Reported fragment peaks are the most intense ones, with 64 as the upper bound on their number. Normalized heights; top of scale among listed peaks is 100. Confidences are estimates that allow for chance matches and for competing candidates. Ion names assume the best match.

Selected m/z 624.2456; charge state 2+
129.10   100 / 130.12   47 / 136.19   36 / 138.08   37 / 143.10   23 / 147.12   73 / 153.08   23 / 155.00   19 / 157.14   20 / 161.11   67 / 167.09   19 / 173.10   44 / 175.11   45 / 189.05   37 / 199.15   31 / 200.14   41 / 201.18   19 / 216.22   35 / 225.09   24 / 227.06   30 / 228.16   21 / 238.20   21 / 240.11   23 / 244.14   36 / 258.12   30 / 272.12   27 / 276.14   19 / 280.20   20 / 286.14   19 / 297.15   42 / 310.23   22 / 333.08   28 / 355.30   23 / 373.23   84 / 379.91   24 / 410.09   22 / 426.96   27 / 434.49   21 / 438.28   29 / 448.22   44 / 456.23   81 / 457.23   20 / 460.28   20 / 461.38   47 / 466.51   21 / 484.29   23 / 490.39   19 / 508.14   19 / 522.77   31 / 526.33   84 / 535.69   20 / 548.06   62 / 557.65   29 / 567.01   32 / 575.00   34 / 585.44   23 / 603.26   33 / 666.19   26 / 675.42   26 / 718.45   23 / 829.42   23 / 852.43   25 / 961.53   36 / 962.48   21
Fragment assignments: 147.12 y1 | 373.23 y3 | 189.05 b2 | 129.10 y1-H2O | 258.12 y2-H2O | 456.23 y4-H3PO4 | 603.26 y5-H3PO4 | 718.45 y6-H3PO4 | 961.53 y8-H3PO4 | 286.14 b3-H2O | 161.11 a2 | 276.14 y2 or a3 | 575.00 parent-H3PO4²⁺ | 457.23 y4-H3PO4+i | 962.48 y8-H3PO4+i
Assignment: TSDQDFT[Phospho]PEK, 99%
Modified residues: phosphorylation on T7
Theoretical neutral mass: 1246.4755 Da
Organism: Mus musculus
Measured neutral mass: 1246.477 Da

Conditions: Sampled organism(s): Mus musculus. MS used: Orbitrap Fusion Lumos. MS2 resolution: low (0.5 m/z tolerance).